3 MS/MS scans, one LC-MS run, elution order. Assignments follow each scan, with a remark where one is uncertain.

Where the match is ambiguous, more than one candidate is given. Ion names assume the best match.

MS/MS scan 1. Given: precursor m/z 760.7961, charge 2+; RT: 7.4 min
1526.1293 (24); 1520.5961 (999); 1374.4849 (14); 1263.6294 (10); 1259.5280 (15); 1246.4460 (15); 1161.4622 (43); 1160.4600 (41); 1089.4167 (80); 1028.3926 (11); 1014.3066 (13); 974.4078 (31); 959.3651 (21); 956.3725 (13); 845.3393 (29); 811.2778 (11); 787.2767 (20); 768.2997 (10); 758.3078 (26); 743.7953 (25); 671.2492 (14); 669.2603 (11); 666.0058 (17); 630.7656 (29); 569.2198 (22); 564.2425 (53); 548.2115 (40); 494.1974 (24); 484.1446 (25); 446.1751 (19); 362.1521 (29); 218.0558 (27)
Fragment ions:
564.24 y5
974.41 y8 +ESH(+57.02)
1089.42 y9 +D
1160.46 y10 +A
1259.53 y11 +V
1028.39 b9
1374.48 b12 +GC(+57.02)E
956.37 y8-H2O
1520.60 p
1161.46 y10 iso1
ID: TC(+57.02)VADESH(+57.02)AGC(+57.02)EK (long shot, 35%)

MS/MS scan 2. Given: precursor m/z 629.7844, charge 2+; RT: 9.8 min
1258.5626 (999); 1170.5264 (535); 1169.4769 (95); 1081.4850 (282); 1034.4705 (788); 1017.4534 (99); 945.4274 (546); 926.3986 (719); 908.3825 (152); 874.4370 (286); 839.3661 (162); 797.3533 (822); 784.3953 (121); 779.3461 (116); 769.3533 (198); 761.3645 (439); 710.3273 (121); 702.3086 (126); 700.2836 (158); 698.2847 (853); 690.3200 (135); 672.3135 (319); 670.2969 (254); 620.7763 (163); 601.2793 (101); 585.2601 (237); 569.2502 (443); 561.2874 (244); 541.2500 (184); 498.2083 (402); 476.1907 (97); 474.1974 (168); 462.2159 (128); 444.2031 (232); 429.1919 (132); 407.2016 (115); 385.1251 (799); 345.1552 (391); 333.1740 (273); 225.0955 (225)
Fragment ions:
333.17 y3 +KDA
462.22 y4 +E
561.29 y5 +V
690.32 y6 +E
761.36 y7 +A
874.44 y8 +I
1034.47 y9 +C(+57.02)
225.10 b2 +SH
385.13 b3 +C(+57.02)
498.21 b4 +I
569.25 b5 +A
698.28 b6 +E
797.35 b7 +V
926.40 b8 +E
585.26 b10²⁺ +KD
444.20 y4-H2O
672.31 y6-H2O
1017.45 y9-NH3
779.35 b7-H2O
908.38 b8-H2O
541.25 a5
769.35 a7
620.78 p-H2O²⁺
1258.56 p
345.16 internal C(+57.02)IA
429.19 internal AEVE
474.20 internal C(+57.02)IAE
ID: SHC(+57.02)IAEVEKDA (near certain, 99%)
Mods: carbamidomethylation on C3
Calculated mass: 1257.5660 Da
Source protein: Albumin (ALB, P02769)
Taxon: Bos taurus

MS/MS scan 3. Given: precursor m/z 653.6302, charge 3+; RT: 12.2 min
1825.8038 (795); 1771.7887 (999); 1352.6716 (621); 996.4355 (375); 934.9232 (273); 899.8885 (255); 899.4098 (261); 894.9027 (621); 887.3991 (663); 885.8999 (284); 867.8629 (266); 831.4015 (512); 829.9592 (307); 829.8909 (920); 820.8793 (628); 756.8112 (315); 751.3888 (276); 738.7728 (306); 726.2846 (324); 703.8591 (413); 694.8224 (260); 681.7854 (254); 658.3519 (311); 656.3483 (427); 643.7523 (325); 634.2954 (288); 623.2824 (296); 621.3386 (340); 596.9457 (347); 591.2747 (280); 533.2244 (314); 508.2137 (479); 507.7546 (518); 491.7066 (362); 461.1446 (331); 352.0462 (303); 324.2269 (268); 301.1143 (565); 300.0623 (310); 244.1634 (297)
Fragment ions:
244.16 y2 +PK
656.35 y6
507.75 y9²⁺ +KDD
829.89 y14²⁺
301.11 b2 +(+57.02)-NE
461.14 b3 +C(+57.02)
820.88 y14-H2O²⁺
885.90 y15-NH3²⁺
643.75 b10-NH3²⁺
ID: (+57.02)-NEC(+57.02)FLSHKDDSPDLPK (long shot, 20%); alternatively NE(+57.02)C(+57.02)FLSHKDDSPDLPK (long shot, 15%)

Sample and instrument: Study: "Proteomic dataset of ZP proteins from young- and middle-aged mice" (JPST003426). Source organism: Mus musculus. The study compares zona pellucida proteins isolated from metaphase II oocytes of young and middle-aged female mice to examine how reproductive aging changes the zona pellucida proteome. The sample: material: zona pellucida from MII oocytes. Protease for the digest: trypsin.